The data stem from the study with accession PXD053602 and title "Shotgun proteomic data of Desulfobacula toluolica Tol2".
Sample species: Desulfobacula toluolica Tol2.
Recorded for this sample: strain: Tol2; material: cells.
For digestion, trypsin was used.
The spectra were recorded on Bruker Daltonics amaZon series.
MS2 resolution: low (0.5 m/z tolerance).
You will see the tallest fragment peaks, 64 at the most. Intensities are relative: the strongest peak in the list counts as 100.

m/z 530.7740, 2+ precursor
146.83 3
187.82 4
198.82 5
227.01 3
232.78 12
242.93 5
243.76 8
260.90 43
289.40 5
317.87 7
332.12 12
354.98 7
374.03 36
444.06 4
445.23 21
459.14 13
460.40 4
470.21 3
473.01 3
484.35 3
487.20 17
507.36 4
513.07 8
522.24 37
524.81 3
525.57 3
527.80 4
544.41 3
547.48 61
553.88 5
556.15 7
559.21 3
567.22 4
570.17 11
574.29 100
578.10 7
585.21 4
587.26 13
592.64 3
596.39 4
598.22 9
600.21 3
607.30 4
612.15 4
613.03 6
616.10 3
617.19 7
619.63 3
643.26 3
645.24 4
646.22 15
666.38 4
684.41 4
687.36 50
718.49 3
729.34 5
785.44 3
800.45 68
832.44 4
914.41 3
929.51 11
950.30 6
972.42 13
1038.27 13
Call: MELIELNAK - 99%
Modifications: none; Theoretical neutral mass: 1059.5634 Da; Matched intensity: 52%; Cleavages seen: 7 of 8; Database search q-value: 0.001; From protein: Large ribosomal subunit protein bL25 (rplY, K0NHM5); Position in protein: 1-9; Organism: Desulfobacula toluolica; Order not shown by the fragments: N7-A8
Peak annotations: 332.12 y3, 445.23 y4, 574.29 y5, 687.36 y6, 800.45 y7, 929.51 y8, 260.90 b2, 374.03 b3, 487.20 b4, 729.34 b6, 914.41 b8, 598.22 b5-H2O, 459.14 a4